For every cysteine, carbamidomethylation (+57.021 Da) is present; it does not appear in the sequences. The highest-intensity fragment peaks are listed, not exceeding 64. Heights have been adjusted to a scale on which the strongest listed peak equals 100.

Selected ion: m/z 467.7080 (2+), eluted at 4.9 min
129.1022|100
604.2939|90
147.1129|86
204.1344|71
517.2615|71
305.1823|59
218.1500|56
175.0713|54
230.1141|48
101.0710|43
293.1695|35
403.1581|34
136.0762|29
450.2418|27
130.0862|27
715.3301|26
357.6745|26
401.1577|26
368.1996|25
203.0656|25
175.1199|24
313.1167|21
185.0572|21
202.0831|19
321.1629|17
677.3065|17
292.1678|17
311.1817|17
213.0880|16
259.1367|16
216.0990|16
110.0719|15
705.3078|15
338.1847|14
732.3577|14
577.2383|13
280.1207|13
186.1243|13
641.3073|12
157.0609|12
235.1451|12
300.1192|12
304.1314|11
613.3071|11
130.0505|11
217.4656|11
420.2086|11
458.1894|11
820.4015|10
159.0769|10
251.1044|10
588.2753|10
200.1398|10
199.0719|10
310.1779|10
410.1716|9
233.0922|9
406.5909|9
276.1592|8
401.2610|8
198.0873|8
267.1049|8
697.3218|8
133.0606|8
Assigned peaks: 147.1129 is y1 | 218.1500 is y2 | 305.1823 is y3 | 420.2086 is y4 | 517.2615 is y5 | 259.1367 is y5²⁺ | 604.2939 is y6 | 732.3577 is y7 | 203.0656 is b2 | 129.1022 is y1-H2O | 130.0862 is y1-NH3 | 200.1398 is y2-H2O | 715.3301 is y7-NH3 | 357.6745 is y7-H2O²⁺ | 185.0572 is b2-H2O | 313.1167 is b3-H2O | 175.0713 is a2 | 300.1192 is SPD internal | 101.0710 is imm. Q
Peptide call: DSQSPDSAK
Probability: 0.99
Next best: none
PTMs: none; Bonds covered: 7 of 8; Neutral mass: 933.401 Da

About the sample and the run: Organisms in this study: Homo sapiens and Mus musculus. Sample conditions: material: pancreatic islets. Digested with trypsin. Mass spectrometer: Q Exactive. Fragmentation method: HCD.